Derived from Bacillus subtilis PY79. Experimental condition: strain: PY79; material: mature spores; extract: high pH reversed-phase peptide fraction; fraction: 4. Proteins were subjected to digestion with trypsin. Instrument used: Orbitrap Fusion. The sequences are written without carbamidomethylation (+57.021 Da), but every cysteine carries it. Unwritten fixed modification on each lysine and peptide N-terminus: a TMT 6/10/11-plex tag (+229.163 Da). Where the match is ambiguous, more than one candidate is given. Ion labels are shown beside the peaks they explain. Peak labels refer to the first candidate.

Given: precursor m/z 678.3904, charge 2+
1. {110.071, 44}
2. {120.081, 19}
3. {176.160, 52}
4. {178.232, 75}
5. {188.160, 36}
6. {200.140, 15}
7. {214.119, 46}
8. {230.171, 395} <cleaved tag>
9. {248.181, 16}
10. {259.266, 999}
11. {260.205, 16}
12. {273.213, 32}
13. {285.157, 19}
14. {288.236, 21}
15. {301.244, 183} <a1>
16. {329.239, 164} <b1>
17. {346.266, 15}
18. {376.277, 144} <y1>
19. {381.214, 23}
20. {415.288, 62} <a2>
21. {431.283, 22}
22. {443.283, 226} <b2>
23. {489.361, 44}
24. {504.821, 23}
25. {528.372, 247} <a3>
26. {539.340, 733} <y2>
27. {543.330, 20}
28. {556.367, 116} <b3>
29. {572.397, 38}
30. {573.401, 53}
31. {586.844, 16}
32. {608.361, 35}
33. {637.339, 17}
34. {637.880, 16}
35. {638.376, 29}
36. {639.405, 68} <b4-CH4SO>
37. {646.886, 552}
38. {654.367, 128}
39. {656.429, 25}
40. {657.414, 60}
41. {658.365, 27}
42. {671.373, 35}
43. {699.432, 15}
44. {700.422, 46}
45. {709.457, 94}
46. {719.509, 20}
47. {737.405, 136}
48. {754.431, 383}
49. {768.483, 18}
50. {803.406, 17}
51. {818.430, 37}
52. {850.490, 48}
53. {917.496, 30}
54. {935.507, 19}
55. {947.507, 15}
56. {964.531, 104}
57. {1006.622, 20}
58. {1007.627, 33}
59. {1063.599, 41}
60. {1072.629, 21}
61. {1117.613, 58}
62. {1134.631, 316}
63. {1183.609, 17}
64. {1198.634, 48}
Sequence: VNIM[Oxidation]NYK, 0.98
Modifications: oxidation on M4 | Formula: C55[13C]8H104N12[15N]2O16S | Calculated monoisotopic mass: 1354.7685 Da | Share of listed intensity explained: 36% | Bonds covered: 5 of 6 | Source protein: Large ribosomal subunit protein uL23 (rplW, P42924) | Residues whose order the peaks leave open: M4-N5